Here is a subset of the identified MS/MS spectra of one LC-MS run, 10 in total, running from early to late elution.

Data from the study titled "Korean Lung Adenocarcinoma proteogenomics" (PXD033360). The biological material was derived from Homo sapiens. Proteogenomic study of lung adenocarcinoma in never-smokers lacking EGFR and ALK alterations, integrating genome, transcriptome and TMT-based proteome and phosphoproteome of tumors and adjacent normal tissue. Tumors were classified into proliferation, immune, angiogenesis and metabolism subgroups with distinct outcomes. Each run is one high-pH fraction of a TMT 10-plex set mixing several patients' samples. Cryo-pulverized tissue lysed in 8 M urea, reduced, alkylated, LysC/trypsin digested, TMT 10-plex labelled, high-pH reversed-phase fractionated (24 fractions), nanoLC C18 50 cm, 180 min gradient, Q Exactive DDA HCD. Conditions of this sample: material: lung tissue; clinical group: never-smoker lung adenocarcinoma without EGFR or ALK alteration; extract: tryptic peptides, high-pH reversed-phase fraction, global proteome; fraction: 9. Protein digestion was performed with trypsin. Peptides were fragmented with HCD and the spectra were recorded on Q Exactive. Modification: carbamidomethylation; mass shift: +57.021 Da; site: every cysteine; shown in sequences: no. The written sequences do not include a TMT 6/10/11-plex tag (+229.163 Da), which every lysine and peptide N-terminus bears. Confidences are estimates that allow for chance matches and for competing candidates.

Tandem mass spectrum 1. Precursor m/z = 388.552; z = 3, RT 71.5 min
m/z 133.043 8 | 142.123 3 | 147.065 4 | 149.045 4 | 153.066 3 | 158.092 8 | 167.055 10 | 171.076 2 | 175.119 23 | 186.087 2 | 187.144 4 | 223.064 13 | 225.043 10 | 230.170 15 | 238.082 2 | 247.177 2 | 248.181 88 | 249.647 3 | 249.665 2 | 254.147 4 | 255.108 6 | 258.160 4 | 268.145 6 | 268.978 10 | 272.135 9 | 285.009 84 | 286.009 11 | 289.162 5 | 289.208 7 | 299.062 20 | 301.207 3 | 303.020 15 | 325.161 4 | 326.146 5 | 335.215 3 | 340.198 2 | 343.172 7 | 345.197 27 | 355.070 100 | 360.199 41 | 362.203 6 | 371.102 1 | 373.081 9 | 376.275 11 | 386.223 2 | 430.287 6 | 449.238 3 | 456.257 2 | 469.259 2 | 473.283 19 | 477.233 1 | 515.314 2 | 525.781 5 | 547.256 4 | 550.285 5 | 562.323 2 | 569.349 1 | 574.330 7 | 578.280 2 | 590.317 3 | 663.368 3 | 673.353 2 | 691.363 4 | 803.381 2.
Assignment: ISCTIANR
Confidence: 99%
PTMs: only the fixed ones; Order taken from the database: I1-S2
Identified fragments:
mz,ion
175.119,y_1
289.162,y_2
360.199,y_3
473.283,y_4
574.330,y_5
430.287,b_2
590.317,b_3
691.363,b_4
158.092,y_1-NH3
272.135,y_2-NH3
343.172,y_3-NH3
456.257,y_4-NH3
803.381,y_7-H2O
673.353,b_4-H2O
562.323,a_3
663.368,a_4
133.043,imm C(cam)
230.170,intact tag

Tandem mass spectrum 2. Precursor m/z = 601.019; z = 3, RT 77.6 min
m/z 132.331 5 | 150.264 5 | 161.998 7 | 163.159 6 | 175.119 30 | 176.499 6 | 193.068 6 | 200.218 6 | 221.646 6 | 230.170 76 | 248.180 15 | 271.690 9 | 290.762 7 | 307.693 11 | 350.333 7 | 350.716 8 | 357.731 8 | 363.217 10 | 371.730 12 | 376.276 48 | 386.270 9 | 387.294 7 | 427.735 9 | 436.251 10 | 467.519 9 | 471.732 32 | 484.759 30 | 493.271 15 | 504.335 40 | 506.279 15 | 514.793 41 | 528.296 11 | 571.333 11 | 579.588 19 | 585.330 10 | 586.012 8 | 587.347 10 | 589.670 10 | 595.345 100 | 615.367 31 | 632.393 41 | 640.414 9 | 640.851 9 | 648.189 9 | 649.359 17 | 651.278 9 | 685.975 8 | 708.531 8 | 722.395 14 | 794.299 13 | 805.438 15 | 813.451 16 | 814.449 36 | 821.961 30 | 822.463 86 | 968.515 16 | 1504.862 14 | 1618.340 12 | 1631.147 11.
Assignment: RRAEENALQQK
Confidence: 99%
PTMs: only the fixed ones; Order taken from the database: A3-E4, A7-L8
Identified fragments:
mz,ion
376.276,y_1
504.335,y_2
632.393,y_3
386.270,b_1
271.690,b_2++
371.730,b_4++
436.251,b_5++
493.271,b_6++
585.330,b_8++
649.359,b_9++
615.367,y_3-NH3
363.217,b_4-NH3++
427.735,b_5-NH3++
968.515,b_6-NH3
484.759,b_6-NH3++
640.851,b_9-NH3++
595.345,p-NH3+++
230.170,intact tag

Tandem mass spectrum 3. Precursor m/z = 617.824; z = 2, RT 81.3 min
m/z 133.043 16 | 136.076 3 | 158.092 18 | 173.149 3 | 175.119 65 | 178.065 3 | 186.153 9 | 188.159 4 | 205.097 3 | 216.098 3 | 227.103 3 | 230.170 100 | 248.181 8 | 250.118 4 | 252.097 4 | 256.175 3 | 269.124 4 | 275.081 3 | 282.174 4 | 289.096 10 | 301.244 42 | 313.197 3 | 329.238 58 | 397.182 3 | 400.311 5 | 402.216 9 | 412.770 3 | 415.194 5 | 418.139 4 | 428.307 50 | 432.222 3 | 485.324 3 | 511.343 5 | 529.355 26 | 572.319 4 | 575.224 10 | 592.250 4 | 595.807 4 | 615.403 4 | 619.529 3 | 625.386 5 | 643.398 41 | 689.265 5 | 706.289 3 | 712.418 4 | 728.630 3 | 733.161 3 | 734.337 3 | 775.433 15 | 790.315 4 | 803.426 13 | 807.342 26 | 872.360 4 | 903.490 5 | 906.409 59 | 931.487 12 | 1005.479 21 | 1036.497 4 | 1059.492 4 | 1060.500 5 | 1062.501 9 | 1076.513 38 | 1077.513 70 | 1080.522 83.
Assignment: VVTNCQER
Confidence: 99%
PTMs: only the fixed ones; Order taken from the database: none
Identified fragments:
mz,ion
175.119,y_1
432.222,y_3
592.250,y_4
706.289,y_5
807.342,y_6
906.409,y_7
329.238,b_1
428.307,b_2
529.355,b_3
643.398,b_4
803.426,b_5
931.487,b_6
158.092,y_1-NH3
415.194,y_3-NH3
575.224,y_4-NH3
689.265,y_5-NH3
790.315,y_6-NH3
511.343,b_3-H2O
625.386,b_4-H2O
301.244,a_1
400.311,a_2
615.403,a_4
775.433,a_5
903.490,a_6
216.098,int. TN
275.081,int. NC
289.096,int. CQ
418.139,int. CQE
133.043,imm C(cam)
230.170,intact tag

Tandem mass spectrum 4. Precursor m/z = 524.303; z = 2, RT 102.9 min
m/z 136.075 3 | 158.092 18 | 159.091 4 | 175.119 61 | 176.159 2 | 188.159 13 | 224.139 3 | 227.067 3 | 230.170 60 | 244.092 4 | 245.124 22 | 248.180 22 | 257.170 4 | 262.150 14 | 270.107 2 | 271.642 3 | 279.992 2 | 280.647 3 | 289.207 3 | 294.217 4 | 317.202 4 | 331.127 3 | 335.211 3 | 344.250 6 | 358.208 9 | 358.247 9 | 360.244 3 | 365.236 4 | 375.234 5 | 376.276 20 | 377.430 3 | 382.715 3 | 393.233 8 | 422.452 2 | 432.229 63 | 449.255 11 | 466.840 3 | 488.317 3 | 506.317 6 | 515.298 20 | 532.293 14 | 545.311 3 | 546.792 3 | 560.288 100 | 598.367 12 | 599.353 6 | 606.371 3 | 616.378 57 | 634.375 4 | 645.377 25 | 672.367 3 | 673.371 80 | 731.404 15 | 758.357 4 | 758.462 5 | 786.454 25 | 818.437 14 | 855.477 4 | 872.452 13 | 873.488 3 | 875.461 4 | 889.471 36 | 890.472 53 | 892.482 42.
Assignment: SDQLLSR
Confidence: 99%
PTMs: only the fixed ones; Order taken from the database: none
Identified fragments:
mz,ion
175.119,y_1
262.150,y_2
375.234,y_3
488.317,y_4
616.378,y_5
731.404,y_6
317.202,b_1
432.229,b_2
560.288,b_3
673.371,b_4
786.454,b_5
873.488,b_6
158.092,y_1-NH3
245.124,y_2-NH3
358.208,y_3-NH3
598.367,y_5-H2O
599.353,y_5-NH3
855.477,b_6-H2O
289.207,a_1
532.293,a_3
645.377,a_4
758.462,a_5
515.298,p-H2O++
244.092,int. DQ
230.170,intact tag

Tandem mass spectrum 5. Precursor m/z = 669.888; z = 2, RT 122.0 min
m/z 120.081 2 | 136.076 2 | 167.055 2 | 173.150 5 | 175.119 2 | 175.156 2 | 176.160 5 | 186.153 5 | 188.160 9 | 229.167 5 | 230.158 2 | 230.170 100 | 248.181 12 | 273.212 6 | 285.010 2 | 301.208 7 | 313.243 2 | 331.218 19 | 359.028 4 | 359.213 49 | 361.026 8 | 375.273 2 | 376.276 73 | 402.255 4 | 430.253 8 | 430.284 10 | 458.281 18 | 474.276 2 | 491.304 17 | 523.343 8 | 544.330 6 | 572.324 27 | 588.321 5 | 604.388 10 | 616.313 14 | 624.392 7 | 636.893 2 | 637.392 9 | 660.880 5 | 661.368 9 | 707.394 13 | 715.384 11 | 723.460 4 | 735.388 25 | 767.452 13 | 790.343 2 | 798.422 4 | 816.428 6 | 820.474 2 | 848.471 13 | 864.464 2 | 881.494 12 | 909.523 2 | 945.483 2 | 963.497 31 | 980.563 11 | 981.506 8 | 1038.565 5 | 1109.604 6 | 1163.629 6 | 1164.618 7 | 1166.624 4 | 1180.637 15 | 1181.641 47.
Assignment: EVNYIDK
Confidence: 99%
PTMs: only the fixed ones; Order taken from the database: none
Identified fragments:
mz,ion
376.276,y_1
491.304,y_2
604.388,y_3
767.452,y_4
881.494,y_5
980.563,y_6
359.213,b_1
458.281,b_2
572.324,b_3
735.388,b_4
848.471,b_5
963.497,b_6
474.276,y_2-NH3
864.464,y_5-NH3
945.483,b_6-H2O
331.218,a_1
430.284,a_2
544.330,a_3
707.394,a_4
820.474,a_5
660.880,p-H2O++
661.368,p-NH3++
136.076,imm Y
230.170,intact tag

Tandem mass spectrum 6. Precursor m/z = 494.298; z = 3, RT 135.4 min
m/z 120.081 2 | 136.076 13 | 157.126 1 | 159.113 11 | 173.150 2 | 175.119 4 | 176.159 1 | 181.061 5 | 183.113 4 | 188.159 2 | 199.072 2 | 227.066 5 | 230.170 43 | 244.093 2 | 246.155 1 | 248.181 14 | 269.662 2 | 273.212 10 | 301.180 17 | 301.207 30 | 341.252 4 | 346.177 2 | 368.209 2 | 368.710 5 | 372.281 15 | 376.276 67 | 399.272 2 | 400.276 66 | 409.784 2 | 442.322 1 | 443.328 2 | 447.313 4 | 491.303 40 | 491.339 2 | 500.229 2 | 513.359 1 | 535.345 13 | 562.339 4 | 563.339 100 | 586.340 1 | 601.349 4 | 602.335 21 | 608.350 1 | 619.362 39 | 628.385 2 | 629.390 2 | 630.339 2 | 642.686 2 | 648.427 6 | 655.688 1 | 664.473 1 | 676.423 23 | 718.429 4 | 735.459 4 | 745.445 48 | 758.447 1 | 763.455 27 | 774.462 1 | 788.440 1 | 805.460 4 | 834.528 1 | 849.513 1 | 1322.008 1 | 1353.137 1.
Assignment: AVYISVQDK
Confidence: 99%
PTMs: only the fixed ones; Order taken from the database: none
Identified fragments:
mz,ion
376.276,y_1
491.303,y_2
246.155,y_2++
619.362,y_3
718.429,y_4
805.460,y_5
301.207,b_1
400.276,b_2
563.339,b_3
676.423,b_4
763.455,b_5
601.349,y_3-H2O
602.335,y_3-NH3
301.180,y_3-H2O++
788.440,y_5-NH3
745.445,b_5-H2O
273.212,a_1
372.281,a_2
535.345,a_3
648.427,a_4
735.459,a_5
244.093,int. QD
136.076,imm Y
230.170,intact tag

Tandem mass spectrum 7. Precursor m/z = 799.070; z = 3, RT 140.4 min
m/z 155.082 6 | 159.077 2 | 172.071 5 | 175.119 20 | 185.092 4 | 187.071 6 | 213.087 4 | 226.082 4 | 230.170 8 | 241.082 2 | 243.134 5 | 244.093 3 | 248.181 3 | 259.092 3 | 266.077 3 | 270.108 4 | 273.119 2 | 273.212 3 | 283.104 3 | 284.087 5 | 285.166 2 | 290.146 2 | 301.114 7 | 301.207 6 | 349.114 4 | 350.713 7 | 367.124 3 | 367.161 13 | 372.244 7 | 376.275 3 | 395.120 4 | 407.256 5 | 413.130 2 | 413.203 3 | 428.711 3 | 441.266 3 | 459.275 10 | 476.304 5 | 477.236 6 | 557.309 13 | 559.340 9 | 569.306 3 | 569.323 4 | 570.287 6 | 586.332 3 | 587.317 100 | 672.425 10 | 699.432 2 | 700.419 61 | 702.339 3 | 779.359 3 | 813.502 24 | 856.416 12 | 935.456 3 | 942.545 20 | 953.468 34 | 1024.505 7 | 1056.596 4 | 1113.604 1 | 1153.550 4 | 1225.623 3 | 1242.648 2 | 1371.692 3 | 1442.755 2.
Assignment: AASQILENGEEAPGPDPSLDR
Confidence: 99%
PTMs: only the fixed ones; Order taken from the database: Q4-I5, G14-P15, P17-L19
Identified fragments:
mz,ion
175.119,y_1
290.146,y_2
587.317,y_5
702.339,y_6
856.416,y_8
428.711,y_8++
953.468,y_9
477.236,y_9++
1024.505,y_10
1153.550,y_11
301.207,b_1
372.244,b_2
459.275,b_3
700.419,b_5
813.502,b_6
942.545,b_7
1056.596,b_8
1113.604,b_9
1242.648,b_10
1371.692,b_11
273.119,y_2-NH3
569.306,y_5-H2O
570.287,y_5-NH3
935.456,y_9-H2O
441.266,b_3-H2O
569.323,b_4-H2O
1225.623,b_10-NH3
273.212,a_1
672.425,a_5
155.082,int. PG
159.077,int. AS
172.071,int. NG
185.092,int. PS
187.071,int. GE
213.087,int. PD
226.082,int. EN-H2O
241.082,int. EE-H2O
243.134,int. LE
244.093,int. EN
259.092,int. EE
270.108,int. GPD
283.104,int. ENG-H2O
301.114,int. ENG
367.161,int. PGPD
413.203,int. DPSL
230.170,intact tag

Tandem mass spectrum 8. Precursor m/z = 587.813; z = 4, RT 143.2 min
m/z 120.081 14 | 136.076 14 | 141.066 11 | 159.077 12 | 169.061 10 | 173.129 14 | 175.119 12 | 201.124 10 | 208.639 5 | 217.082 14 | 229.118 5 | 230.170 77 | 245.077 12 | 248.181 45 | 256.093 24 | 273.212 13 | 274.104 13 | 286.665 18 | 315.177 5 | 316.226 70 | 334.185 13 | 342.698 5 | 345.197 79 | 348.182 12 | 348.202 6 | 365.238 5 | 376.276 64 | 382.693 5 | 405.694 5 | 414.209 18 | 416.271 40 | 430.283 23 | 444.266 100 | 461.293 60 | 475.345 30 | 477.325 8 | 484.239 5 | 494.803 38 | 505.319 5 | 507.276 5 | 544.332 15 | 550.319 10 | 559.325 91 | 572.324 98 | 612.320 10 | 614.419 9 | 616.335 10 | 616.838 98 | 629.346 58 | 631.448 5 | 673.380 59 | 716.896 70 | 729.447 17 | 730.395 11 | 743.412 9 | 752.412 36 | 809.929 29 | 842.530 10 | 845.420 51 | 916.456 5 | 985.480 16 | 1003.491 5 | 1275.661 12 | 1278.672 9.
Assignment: DVQGTDASLDEELDRVK
Confidence: 99%
PTMs: only the fixed ones; Order taken from the database: L13-D14
Identified fragments:
mz,ion
376.276,y_1
475.345,y_2
631.448,y_3
316.226,y_3++
430.283,y_5++
494.803,y_6++
559.325,y_7++
616.838,y_8++
673.380,y_9++
716.896,y_10++
752.412,y_11++
809.929,y_12++
345.197,b_1
444.266,b_2
572.324,b_3
629.346,b_4
730.395,b_5
845.420,b_6
916.456,b_7
1003.491,b_8
614.419,y_3-NH3
729.447,y_4-NH3
842.530,y_5-NH3
550.319,y_7-H2O++
743.412,y_11-H2O++
612.320,b_4-NH3
985.480,b_8-H2O
416.271,a_2
544.332,a_3
141.066,int. GT-H2O
159.077,int. GT
173.129,int. SL-CO
201.124,int. SL
217.082,int. TD
229.118,int. LD
245.077,int. DE
256.093,int. GTD-H2O
274.104,int. GTD
230.170,intact tag

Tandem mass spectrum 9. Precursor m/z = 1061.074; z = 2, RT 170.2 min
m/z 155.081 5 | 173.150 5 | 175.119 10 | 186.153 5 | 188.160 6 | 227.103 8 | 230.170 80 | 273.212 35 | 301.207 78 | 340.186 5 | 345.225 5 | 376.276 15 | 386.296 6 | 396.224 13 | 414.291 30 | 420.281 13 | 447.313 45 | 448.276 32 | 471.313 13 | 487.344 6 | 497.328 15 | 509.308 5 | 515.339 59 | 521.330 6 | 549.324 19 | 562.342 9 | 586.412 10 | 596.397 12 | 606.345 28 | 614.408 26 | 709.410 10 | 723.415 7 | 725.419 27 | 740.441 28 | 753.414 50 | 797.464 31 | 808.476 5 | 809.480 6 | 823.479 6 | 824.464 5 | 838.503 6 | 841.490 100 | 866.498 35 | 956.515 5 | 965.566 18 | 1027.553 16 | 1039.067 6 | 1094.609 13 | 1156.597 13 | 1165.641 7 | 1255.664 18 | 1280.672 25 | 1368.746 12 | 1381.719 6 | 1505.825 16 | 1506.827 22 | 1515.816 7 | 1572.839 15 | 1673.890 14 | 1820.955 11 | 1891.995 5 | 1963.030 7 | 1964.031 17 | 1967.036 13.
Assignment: AFTGFIVEADTPGIQIGR
Confidence: 90%
PTMs: only the fixed ones; Order taken from the database: P12-Q15, I16-G17
Identified fragments:
mz,ion
175.119,y_1
345.225,y_3
740.441,y_7
841.490,y_8
956.515,y_9
1027.553,y_10
1156.597,y_11
1255.664,y_12
1368.746,y_13
1515.816,y_14
1572.839,y_15
1673.890,y_16
1820.955,y_17
301.207,b_1
448.276,b_2
549.324,b_3
606.345,b_4
753.414,b_5
866.498,b_6
965.566,b_7
1094.609,b_8
1165.641,b_9
1280.672,b_10
1381.719,b_11
723.415,y_7-NH3
823.479,y_8-H2O
824.464,y_8-NH3
273.212,a_1
420.281,a_2
521.330,a_3
725.419,a_5
838.503,a_6
155.081,int. PG
396.224,int. PGIQ
509.308,int. PGIQI
230.170,intact tag
Likely also present: ALTVPELTQQVFDAK/2 at m/z 1059.61, with y_1 376.276, b_2 414.291, y_2 447.313, b_3 515.339, y_3 562.342, b_4 614.408, y_4 709.410, y_5 808.476

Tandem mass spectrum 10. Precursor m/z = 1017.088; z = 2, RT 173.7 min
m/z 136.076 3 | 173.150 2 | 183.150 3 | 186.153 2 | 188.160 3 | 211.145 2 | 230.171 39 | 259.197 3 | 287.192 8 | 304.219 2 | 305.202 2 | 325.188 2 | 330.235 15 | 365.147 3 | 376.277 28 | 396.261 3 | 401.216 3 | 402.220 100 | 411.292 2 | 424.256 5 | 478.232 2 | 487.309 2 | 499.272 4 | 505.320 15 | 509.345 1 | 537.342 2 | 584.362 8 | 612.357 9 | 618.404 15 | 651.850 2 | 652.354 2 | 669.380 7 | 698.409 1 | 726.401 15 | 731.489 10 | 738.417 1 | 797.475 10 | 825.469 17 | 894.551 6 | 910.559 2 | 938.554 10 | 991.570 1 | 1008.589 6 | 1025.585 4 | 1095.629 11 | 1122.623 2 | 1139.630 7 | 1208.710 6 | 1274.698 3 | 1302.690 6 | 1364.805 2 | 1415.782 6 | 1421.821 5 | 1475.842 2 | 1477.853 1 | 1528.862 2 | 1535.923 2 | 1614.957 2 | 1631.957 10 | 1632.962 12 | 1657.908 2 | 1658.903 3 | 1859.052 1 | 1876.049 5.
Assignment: GDPLGGVISNYLLEK
Confidence: 99%
PTMs: only the fixed ones; Order taken from the database: none
Identified fragments:
mz,ion
376.277,y_1
505.320,y_2
618.404,y_3
731.489,y_4
894.551,y_5
1008.589,y_6
1095.629,y_7
1208.710,y_8
1364.805,y_10
1421.821,y_11
1631.957,y_13
287.192,b_1
402.220,b_2
499.272,b_3
612.357,b_4
669.380,b_5
726.401,b_6
825.469,b_7
938.554,b_8
1025.585,b_9
1139.630,b_10
1302.690,b_11
1415.782,b_12
1528.862,b_13
1657.908,b_14
487.309,y_2-H2O
991.570,y_6-NH3
259.197,a_1
584.362,a_4
698.409,a_6
797.475,a_7
910.559,a_8
1274.698,a_11
183.150,int. PL-CO
211.145,int. PL
325.188,int. PLGG
365.147,int. SNY
424.256,int. PLGGV
478.232,int. ISNY
537.342,int. PLGGVI
136.076,imm Y
230.171,intact tag
1632.962,y_13 iso1
1658.903,b_14 iso1